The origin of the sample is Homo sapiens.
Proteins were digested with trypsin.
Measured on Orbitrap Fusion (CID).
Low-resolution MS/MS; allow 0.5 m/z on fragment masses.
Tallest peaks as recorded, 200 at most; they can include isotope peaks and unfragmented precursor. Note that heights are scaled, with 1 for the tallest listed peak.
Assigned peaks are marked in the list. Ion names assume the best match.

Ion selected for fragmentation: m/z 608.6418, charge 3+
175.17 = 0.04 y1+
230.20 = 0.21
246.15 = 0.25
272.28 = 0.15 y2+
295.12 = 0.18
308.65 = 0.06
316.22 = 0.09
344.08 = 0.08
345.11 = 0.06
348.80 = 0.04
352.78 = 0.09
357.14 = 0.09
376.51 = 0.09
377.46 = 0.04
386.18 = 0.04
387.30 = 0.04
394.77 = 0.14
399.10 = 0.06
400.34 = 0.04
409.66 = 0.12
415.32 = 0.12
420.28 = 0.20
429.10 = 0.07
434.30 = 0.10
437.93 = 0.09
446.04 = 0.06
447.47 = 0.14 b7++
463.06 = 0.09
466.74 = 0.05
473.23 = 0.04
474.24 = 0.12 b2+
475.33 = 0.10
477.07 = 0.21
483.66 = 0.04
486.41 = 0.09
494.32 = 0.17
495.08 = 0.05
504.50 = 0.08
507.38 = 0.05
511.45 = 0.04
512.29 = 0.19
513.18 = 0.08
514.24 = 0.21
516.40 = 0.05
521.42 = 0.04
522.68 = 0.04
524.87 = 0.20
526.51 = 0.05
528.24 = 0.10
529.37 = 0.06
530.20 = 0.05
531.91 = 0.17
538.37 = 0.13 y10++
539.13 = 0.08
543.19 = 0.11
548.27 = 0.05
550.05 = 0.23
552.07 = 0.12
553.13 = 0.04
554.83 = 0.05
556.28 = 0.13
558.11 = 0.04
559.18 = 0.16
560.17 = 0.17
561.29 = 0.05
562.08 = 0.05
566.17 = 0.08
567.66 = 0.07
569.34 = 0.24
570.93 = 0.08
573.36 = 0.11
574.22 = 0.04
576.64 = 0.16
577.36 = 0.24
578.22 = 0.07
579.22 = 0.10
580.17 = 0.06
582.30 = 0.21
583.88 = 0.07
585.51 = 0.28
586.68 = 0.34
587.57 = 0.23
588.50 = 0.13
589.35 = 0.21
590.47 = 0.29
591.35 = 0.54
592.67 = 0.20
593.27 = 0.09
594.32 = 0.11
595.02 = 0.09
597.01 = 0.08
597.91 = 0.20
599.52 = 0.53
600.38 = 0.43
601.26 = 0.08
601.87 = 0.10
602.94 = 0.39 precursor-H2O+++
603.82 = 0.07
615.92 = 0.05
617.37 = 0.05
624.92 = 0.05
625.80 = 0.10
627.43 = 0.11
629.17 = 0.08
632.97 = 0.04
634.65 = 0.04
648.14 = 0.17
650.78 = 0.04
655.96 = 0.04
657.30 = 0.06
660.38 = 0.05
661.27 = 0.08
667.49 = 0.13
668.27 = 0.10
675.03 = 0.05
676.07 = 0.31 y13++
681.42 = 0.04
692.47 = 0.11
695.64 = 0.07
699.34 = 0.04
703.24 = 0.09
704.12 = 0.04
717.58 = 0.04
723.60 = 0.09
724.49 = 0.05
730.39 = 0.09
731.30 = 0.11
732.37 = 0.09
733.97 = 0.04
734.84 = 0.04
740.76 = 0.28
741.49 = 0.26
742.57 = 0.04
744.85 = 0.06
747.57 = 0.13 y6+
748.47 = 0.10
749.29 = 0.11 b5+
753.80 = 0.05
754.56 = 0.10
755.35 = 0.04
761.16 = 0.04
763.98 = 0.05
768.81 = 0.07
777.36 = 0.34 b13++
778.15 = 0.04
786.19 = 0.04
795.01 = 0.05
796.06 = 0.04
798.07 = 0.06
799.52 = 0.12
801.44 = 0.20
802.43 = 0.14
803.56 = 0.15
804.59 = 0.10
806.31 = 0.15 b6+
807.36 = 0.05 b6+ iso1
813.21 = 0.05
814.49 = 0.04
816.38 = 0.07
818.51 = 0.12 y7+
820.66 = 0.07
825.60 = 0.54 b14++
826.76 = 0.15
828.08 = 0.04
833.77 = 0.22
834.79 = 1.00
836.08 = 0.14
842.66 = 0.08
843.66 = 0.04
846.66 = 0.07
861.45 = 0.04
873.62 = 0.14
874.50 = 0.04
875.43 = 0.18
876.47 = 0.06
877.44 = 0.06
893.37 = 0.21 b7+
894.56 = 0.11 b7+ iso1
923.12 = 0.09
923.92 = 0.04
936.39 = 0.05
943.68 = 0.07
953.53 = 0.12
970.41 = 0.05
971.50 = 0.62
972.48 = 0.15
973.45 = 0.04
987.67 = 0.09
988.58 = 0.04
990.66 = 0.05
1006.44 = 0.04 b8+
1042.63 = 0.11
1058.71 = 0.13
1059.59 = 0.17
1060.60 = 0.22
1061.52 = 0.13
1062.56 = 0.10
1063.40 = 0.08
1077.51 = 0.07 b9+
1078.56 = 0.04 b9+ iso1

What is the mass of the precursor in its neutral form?
Take the m/z, subtract 1.00728, multiply what remains by 3, and you get 1822.904 Da.

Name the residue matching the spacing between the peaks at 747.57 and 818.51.
The match is alanine (A): gap 70.94, residue mass 71.04.

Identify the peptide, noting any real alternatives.
(tmt)-DESSTGSLAMSTRPR (prob. 99%)

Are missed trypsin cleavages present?
No, none.